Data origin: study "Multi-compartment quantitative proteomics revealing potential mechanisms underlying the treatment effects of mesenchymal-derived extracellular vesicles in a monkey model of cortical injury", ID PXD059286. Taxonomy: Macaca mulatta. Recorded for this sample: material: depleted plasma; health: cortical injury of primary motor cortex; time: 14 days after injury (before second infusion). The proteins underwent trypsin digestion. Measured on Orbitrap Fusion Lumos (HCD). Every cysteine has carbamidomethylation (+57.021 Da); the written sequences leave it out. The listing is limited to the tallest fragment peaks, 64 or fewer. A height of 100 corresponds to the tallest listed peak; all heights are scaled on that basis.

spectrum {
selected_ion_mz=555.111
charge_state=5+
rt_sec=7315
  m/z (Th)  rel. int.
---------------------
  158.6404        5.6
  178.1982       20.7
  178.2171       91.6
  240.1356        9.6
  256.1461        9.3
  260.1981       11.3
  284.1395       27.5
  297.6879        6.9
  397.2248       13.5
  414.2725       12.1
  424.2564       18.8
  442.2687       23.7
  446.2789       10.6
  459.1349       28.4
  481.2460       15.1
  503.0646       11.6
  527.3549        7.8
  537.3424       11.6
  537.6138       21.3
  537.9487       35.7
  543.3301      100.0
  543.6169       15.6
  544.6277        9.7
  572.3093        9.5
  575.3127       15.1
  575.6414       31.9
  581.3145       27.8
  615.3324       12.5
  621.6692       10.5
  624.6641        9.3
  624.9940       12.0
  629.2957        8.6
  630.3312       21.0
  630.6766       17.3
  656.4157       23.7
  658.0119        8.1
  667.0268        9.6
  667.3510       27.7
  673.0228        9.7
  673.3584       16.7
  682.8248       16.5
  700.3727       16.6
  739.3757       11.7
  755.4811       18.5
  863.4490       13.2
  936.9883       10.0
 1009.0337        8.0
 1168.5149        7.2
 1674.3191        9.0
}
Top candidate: QKQVPAHARDFHVNLFQVLPWLK
Estimated confidence: fairly high, 90%
Alternative assignments: none found
Molecular formula: C131H199N37O30
Theoretical neutral mass: 2770.5184 Da
Share of listed intensity explained: 34%
Bonds covered: 8 of 22
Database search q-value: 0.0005
Measured neutral mass: 2770.519 Da
Order not fixed by the main ion series: Q1-N14, L22-K23
Ions assigned: 240.1356 (b2-NH3), 260.1981 (y2), 397.2248 (LPW internal), 442.2687 (y7++), 446.2789 (y3), 543.3301 (y4), 543.6169 (b14+++), 581.3145 (b15+++), 630.3312 (b16+++), 656.4157 (y5), 673.0228 (b17+++), 673.3584 (b17+++ 13C), 755.4811 (y6), 1009.0337 (b17++)